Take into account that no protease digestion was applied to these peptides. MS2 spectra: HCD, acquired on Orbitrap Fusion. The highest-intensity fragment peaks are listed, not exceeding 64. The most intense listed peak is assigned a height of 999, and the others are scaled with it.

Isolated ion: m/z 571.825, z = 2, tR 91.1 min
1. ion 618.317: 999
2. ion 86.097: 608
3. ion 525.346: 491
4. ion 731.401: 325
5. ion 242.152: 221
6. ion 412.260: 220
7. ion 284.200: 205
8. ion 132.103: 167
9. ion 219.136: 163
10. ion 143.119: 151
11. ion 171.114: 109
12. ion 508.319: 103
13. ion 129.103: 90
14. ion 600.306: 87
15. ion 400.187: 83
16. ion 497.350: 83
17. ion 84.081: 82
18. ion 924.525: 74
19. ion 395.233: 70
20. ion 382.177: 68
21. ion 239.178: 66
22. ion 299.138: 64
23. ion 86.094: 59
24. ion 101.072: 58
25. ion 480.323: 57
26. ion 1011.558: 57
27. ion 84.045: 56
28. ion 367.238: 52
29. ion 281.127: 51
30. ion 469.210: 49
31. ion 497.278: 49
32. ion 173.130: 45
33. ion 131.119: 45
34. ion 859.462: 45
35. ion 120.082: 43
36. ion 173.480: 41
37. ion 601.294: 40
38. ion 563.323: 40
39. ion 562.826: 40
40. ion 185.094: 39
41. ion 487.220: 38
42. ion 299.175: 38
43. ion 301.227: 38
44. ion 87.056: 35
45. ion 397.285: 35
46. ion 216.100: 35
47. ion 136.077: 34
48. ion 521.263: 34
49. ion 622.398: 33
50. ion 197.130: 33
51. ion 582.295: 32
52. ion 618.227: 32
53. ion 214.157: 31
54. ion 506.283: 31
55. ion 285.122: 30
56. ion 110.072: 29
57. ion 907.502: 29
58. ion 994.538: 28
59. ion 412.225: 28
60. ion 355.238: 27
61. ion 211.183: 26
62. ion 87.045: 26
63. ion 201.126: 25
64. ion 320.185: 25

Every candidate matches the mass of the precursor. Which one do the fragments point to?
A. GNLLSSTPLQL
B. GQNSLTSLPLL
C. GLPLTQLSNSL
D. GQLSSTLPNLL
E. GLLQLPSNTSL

GLLQLPSNTSL, option E. b and y ion matches: 2 for A, 3 for B, 5 for C, 3 for D and 14 for E.

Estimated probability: 99%
Matched peaks: 132.10 is y1; 219.14 is y2; 320.19 is y3; 521.26 is y5; 618.32 is y6; 731.40 is y7; 859.46 is y8; 171.11 is b2; 284.20 is b3; 412.26 is b4; 525.35 is b5; 622.40 is b6; 924.53 is b9; 1011.56 is b10; 201.13 is y2-H2O; 600.31 is y6-H2O; 601.29 is y6-NH3; 395.23 is b4-NH3; 508.32 is b5-NH3; 907.50 is b9-NH3; 994.54 is b10-NH3; 143.12 is a2; 497.35 is a5; 562.83 is prec-H2O^2; 563.32 is prec-NH3^2; 185.09 is PS internal; 214.16 is LQ-CO internal; 216.10 is NT internal; 242.15 is LQ internal; 281.13 is PSN-H2O internal; 299.14 is PSN internal; 355.24 is LLQ internal; 400.19 is PSNT internal; 412.23 is LPSN internal; 487.22 is PSNTS internal; 84.05 is imm(Q-NH3); 86.10 is imm(L/I); 87.06 is imm(N); 101.07 is imm(Q)